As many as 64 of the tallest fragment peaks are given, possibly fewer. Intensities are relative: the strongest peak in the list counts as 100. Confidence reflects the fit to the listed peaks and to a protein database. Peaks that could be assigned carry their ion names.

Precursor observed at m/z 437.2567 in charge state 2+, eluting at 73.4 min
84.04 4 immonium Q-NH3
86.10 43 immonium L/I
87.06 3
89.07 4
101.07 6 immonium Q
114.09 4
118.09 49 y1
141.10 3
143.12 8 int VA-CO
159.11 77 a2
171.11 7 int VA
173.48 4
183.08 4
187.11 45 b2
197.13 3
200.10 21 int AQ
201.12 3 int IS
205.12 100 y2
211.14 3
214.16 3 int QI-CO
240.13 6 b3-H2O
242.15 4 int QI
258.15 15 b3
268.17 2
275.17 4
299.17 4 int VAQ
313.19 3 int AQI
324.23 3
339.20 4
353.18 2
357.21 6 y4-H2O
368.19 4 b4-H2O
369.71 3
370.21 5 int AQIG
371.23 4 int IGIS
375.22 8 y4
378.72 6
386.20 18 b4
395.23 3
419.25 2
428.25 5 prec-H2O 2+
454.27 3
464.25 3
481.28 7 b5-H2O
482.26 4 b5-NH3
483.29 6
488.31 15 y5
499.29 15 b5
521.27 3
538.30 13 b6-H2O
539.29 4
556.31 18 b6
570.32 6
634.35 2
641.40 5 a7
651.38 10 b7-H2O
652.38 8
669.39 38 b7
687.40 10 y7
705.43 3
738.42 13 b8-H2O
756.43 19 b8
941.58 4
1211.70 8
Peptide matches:
  SVAQIGISV (99%)
Modifications: none
Molecular formula: C38H68N10O13
Calculated monoisotopic mass: 872.4967 Da
Explained intensity: 85%
Backbone bonds with an ion: 7 of 8
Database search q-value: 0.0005
Observed mass: 872.499 Da
Stretches of unproven order: S1-V2

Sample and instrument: Organism: Homo sapiens. Sample details: run type: fraction series; strain: SK-N-MC expressing HLA-A*02:01; material: cells; health: Ewing sarcoma; treatment: untreated; extract: HLA class I peptides (bb7.2 immunoprecipitation); fraction: 1. Digestion: none; peptides measured without protease treatment. The measurements were made on Orbitrap Fusion.